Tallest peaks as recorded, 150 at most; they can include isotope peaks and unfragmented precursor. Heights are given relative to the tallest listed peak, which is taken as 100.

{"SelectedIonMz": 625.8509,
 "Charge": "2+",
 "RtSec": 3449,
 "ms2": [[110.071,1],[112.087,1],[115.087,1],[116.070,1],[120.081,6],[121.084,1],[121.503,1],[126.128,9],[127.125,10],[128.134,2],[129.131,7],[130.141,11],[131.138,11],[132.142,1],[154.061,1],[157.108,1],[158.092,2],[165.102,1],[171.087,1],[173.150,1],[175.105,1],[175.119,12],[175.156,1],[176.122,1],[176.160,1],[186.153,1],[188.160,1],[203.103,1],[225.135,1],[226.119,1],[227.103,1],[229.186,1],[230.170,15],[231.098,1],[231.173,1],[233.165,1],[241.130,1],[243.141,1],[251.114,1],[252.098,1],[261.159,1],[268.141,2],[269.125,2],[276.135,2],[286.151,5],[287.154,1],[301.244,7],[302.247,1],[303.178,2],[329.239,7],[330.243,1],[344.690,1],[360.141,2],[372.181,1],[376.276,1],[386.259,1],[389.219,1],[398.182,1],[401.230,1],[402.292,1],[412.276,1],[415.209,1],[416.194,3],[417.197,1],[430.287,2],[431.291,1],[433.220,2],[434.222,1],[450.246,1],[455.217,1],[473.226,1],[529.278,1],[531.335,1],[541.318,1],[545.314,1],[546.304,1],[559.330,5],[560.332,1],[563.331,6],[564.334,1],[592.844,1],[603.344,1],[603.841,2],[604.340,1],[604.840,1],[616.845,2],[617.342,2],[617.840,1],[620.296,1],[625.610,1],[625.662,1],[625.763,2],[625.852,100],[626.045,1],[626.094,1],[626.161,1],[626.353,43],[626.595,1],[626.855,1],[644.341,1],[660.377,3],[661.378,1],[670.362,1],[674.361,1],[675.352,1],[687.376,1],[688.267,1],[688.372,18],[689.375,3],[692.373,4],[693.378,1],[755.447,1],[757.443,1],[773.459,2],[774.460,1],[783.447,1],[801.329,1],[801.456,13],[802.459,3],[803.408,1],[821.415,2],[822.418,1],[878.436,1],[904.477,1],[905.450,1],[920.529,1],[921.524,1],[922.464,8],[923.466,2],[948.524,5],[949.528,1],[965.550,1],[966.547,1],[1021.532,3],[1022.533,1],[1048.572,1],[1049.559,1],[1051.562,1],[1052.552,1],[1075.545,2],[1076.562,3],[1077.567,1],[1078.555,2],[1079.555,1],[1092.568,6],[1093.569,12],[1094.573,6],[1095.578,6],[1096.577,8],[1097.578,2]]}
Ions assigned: 175.119 = y1 | 303.178 = y2 | 450.246 = y3 | 563.331 = y4 | 692.373 = y5 | 821.415 = y6 | 922.464 = y7 | 329.239 = b1 | 430.287 = b2 | 559.330 = b3 | 688.372 = b4 | 801.456 = b5 | 948.524 = b6 | 157.108 = y1-H2O | 158.092 = y1-NH3 | 286.151 = y2-NH3 | 433.220 = y3-NH3 | 546.304 = y4-NH3 | 674.361 = y5-H2O | 675.352 = y5-NH3 | 803.408 = y6-H2O | 412.276 = b2-H2O | 541.318 = b3-H2O | 670.362 = b4-H2O | 783.447 = b5-H2O | 301.244 = a1 | 402.292 = a2 | 531.335 = a3 | 660.377 = a4 | 773.459 = a5 | 920.529 = a6 | 616.845 = prec-H2O^2+ | 625.852 = prec^2+ | 203.103 = int. TE-CO | 231.098 = int. TE | 233.165 = int. LF-CO | 261.159 = int. LF | 276.135 = int. FQ | 360.141 = int. TEE | 389.219 = int. LFQ | 473.226 = int. TEEL | 112.087 = R-NH3 immonium | 120.081 = F immonium | 230.170 = tag ion | 126.128 = reporter | 127.125 = reporter | 128.134 = reporter | 129.131 = reporter | 130.141 = reporter | 131.138 = reporter | 121.084 = F immonium iso1 | 132.142 = reporter iso1 | 176.122 = y1 iso1 | 231.173 = tag ion iso1 | 287.154 = y2-NH3 iso1 | 302.247 = a1 iso1 | 330.243 = b1 iso1 | 431.291 = b2 iso1 | 434.222 = y3-NH3 iso1 | 560.332 = b3 iso1 | 564.334 = y4 iso1 | 617.342 = prec-H2O^2+ iso1 | 617.840 = prec-H2O^2+ iso2 | 661.378 = a4 iso1 | 689.375 = b4 iso1 | 693.378 = y5 iso1 | 774.460 = a5 iso1 | 802.459 = b5 iso1 | 822.418 = y6 iso1 | 921.524 = a6 iso1 | 923.466 = y7 iso1 | 949.528 = b6 iso1
Proposed peptide: [+229.1629]-VTEELFQR, 99%
Formula: C53[13C]4H92N13[15N]O17
Error: +0.2 ppm
Precursor neutral mass: 1249.687 Da
Residues the ladder does not order: none

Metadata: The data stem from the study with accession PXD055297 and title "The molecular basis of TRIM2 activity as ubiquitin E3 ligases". The study's record names Homo sapiens and Mus musculus. Lysis, reduction/alkylation, SP3 trypsin digestion, TMT isobaric labelling, pooling, offline high pH reversed-phase fractionation; nanoLC C18 with DDA on Orbitrap Fusion Lumos, positive mode. Sample details: method: TMT isobaric labelling, high pH reversed-phase fractionation, nanoLC-MS/MS DDA; fraction: fraction 10. Proteolytic enzyme: trypsin. Fragmentation mode: HCD.